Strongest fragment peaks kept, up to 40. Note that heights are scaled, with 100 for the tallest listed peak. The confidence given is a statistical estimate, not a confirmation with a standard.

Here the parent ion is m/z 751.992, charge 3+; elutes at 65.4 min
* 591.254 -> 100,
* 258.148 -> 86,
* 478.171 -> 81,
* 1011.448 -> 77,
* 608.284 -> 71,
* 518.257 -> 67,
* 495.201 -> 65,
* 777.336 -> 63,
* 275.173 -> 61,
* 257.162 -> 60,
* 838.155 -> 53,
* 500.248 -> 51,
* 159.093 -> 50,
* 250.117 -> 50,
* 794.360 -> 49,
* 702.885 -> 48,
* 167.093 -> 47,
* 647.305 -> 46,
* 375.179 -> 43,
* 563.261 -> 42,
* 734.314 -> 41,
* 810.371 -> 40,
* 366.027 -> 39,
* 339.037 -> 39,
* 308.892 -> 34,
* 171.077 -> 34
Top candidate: [Carbamidomethyl]-QDGHLWC[Carbamidomethyl]STTSNYEQDQK
Chance of being right: 0.30
Not ruled out: QDGH[Carbamidomethyl]LWC[Carbamidomethyl]STTSNYEQDQK [0.05]
Localization is not certain.
Precursor neutral mass: 2252.954 Da
Ions assigned (first sequence): imm. W = 159.093, y2-H2O = 257.162, y2-NH3 = 258.148, y2 = 275.173, b4-NH3 = 478.171, b4 = 495.201, y4-H2O = 500.248, y4 = 518.257, b5-NH3 = 591.254, b5 = 608.284, y5 = 647.305, b6-NH3 = 777.336, b6 = 794.360, y6 = 810.371, y8 = 1011.448

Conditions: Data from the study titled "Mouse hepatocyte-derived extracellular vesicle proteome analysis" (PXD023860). The sample comes from Mus musculus. Study of the proteome of extracellular vesicles released by wild-type mouse AML12 hepatocytes, examining fibronectin (FN1) as an EV constituent. EVs were purified from serum-free conditioned medium by differential ultracentrifugation and analysed by shotgun proteomics; no comparison groups are present in the deposited runs. Conditions of this sample: strain: AML12; material: extracellular vesicles from hepatocyte conditioned medium; genotype: wild type; medium: serum-free medium; time: 48 h conditioning; extract: ultracentrifugation EV pellet. For digestion, trypsin was used. Instrument: Q Exactive.